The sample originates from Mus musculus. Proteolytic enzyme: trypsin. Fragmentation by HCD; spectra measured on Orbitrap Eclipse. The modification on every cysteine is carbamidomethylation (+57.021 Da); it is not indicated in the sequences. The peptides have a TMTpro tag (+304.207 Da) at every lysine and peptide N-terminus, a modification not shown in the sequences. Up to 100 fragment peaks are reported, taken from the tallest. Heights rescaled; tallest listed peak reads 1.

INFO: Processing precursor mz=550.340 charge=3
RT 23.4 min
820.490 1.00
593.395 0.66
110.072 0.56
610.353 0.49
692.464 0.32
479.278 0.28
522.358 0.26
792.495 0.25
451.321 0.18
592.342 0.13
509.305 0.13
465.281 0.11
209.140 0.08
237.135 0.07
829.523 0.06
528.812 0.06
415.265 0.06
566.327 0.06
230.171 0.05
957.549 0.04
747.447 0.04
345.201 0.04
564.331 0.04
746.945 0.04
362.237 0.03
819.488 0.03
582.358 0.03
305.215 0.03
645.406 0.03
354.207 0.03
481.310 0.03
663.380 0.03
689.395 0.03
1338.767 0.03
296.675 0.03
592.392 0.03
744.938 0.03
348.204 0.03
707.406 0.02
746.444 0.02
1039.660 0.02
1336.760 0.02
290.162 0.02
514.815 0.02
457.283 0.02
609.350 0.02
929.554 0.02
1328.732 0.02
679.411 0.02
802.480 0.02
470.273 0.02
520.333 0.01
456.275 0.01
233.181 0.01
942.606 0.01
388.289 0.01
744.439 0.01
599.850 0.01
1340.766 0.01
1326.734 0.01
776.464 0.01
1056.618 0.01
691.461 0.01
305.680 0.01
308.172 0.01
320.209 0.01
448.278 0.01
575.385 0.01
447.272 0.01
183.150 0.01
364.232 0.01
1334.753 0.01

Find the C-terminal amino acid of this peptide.
Lysine (K).

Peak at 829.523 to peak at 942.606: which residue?
The difference is 113.083, which corresponds to leucine or isoleucine (L/I), residue mass 113.084.

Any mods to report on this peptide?
No, nothing to report.

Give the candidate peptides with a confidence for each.
GFTPLHVAAK - 0.99

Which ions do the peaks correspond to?
451.321: y1 | 522.358: y2 | 593.395: y3 | 692.464: y4 | 829.523: y5 | 415.265: y5^2 | 942.606: y6 | 1039.660: y7 | 520.333: y7^2 | 362.237: b1 | 509.305: b2 | 610.353: b3 | 707.406: b4 | 820.490: b5 | 957.549: b6 | 479.278: b6^2 | 1056.618: b7 | 528.812: b7^2 | 564.331: b8^2 | 599.850: b9^2 | 575.385: y3-H2O | 592.342: b3-H2O | 689.395: b4-H2O | 802.480: b5-H2O | 470.273: b6-H2O^2 | 481.310: a2 | 582.358: a3 | 679.411: a4 | 792.495: a5 | 929.554: a6 | 209.140: int(HV-CO) | 237.135: int(HV) | 308.172: int(HVA) | 348.204: int(PLH) | 447.272: int(PLHV) | 110.072: imm(H) | 305.215: intact tag

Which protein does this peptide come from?
Ankyrin-1 (Ank1, Q02357), residues 532 to 541 (not unique: other genes encoding it, 2).

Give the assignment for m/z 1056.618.
The peak at m/z 1056.618 belongs to b7, i.e. the first 7 residues (GFTPLHV), charge 1+.